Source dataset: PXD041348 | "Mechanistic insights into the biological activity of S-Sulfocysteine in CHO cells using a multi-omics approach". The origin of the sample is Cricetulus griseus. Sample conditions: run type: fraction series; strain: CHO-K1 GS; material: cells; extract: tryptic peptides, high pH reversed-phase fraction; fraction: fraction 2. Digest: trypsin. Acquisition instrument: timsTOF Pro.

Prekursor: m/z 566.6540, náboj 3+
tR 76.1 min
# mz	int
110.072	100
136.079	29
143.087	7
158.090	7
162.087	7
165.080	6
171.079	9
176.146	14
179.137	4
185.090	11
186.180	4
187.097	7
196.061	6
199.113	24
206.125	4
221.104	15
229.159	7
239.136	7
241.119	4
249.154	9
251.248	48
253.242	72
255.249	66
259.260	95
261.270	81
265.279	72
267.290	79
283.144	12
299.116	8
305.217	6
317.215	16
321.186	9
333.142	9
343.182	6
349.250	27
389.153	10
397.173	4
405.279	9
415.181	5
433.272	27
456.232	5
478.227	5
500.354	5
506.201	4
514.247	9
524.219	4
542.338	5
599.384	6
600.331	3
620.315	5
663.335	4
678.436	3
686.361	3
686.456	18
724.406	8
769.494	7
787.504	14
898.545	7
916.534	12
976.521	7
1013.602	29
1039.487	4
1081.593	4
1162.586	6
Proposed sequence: (+304.21)-QHDPETSVLIVR, secure, 99%
Mods: a TMTpro tag on the N-terminus
Share of listed intensity explained: 24%
Cleavages seen: 6 of 11
Measured neutral mass: 1696.940 Da
Cleavage: one end was not made by the enzyme
Annotation: 110.072 -> imm(H); 1013.602 -> y9; 433.272 -> b1; 686.456 -> y6; 787.504 -> y7; 916.534 -> y8; 405.279 -> a1; 514.247 -> internal PETSV; 158.090 -> y1-NH3; 898.545 -> y8-H2O; 769.494 -> y7-H2O; 343.182 -> b3^2; 500.354 -> y4; 456.232 -> b5^2; 542.338 -> a2; 415.181 -> internal PETS